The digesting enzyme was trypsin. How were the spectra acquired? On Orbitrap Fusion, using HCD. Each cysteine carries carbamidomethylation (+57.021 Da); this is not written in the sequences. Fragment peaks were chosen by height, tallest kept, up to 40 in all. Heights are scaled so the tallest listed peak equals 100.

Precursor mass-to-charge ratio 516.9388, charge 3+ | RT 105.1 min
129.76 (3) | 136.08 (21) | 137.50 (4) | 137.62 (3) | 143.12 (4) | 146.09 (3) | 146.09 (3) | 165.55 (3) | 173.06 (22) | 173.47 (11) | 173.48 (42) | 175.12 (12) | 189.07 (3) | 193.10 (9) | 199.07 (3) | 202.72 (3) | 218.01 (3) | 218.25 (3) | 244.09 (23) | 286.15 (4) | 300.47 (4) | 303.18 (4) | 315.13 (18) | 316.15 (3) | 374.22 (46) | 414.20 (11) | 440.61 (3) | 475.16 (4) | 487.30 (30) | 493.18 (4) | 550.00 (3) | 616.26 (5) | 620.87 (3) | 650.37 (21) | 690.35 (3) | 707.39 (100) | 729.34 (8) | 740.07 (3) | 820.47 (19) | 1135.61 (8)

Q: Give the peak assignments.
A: y1 = 175.12, y2 = 303.18, y3 = 374.22, y4 = 487.30, y5 = 650.37, y6 = 707.39, y7 = 820.47, y10 = 1135.61, b2 = 173.06, b3 = 244.09, b4 = 315.13, b5 = 414.20, b7 = 616.26, b8 = 729.34, y2-NH3 = 286.15, y6-NH3 = 690.35, int. SDL = 316.15, Y immonium = 136.08

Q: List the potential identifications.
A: N(deam)GAAVSDLLGYLAQR, 98%

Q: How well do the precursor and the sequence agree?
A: Using the theoretical m/z of 516.9387, one obtains an error of +0.1 ppm.

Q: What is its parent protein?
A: Uncharacterized protein (DVU_0851, Q72DS8), residues 22 to 36.

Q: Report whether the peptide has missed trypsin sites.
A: Zero.

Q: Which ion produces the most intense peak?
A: m/z 707.39 is y6: the last 6 residues (GYLAQR), charge 1+.